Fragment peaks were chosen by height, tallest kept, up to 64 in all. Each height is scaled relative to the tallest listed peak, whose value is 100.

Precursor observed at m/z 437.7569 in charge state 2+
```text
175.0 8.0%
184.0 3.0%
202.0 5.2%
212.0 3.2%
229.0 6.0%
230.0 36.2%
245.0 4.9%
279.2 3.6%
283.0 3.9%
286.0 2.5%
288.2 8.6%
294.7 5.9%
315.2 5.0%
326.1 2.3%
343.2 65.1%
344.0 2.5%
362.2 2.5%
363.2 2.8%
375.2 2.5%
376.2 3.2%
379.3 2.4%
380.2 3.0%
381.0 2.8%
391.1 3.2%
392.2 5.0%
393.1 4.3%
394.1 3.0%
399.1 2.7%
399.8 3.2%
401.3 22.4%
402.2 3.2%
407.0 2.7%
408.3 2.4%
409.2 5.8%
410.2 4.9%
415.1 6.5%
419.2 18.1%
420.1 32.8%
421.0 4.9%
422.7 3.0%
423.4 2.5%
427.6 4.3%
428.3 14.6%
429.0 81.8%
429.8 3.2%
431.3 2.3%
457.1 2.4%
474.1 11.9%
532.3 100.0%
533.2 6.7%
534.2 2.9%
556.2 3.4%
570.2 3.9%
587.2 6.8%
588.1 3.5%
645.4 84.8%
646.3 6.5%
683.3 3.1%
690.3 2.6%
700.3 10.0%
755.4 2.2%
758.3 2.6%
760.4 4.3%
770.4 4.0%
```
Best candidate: KTIEDLR
P(correct): 40%
Also possible: something else, probability 60%
Peak annotations: y1 at 175.0 | a2 at 202.0 | b2-H2O at 212.0 | b2 at 230.0 | y2 at 288.2 | a3 at 315.2 | b3-NH3 at 326.1 | b3 at 343.2 | p-H2O++ at 429.0 | y4 at 532.3 | y4 M+1 at 533.2 | b5-NH3 at 570.2 | b5 at 587.2 | b5 M+1 at 588.1 | y5 at 645.4 | y5 M+1 at 646.3 | b6-NH3 at 683.3 | b6 at 700.3

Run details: Source species: Homo sapiens. The study asks which serum proteins travel with IgA1 in circulating immune complexes in IgA nephropathy. Serum IgA1 from patients and healthy controls was purified and separated by size exclusion chromatography into three molecular forms: immune complexes, polymeric IgA1 and monomeric IgA1. Each form was proteolytically digested and its proteome profiled by LC-MS. Sample details: material: blood serum; extract: polymeric IgA1 fraction. The peptides come from proteins digested with trypsin. Which instrument? LTQ Orbitrap Velos. The fragment scans are low resolution (about ±0.5 m/z).